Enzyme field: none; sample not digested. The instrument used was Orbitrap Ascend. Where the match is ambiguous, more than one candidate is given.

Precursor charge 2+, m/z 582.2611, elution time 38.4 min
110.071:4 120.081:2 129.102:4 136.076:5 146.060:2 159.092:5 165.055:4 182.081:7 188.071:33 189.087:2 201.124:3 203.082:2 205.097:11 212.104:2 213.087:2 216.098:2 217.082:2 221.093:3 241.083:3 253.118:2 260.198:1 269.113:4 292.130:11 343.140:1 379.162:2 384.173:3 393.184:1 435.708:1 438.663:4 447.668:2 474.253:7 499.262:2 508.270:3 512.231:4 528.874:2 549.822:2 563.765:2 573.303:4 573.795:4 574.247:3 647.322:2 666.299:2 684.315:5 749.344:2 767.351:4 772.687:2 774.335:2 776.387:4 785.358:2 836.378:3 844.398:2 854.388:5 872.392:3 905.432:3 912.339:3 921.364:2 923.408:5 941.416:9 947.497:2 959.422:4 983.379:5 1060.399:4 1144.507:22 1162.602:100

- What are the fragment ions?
  205.097 [y1 +W]; 292.130 [y2 +S]; 379.162 [y3 +S]; 384.173 [b3 +M(+15.99)VH]; 512.231 [b4 +Q]; 684.315 [b6 +AT]; 785.358 [b7 +T]; 393.184 [b7^2]; 872.392 [b8 +S]; 959.422 [b9 +S]; 666.299 [b6-H2O]; 767.351 [b7-H2O]; 854.388 [b8-H2O]; 941.416 [b9-H2O]; 844.398 [a8]; 110.071 [imm. H]; 159.092 [imm. W]

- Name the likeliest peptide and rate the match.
  * M(+15.99)VHQATTSSW, secure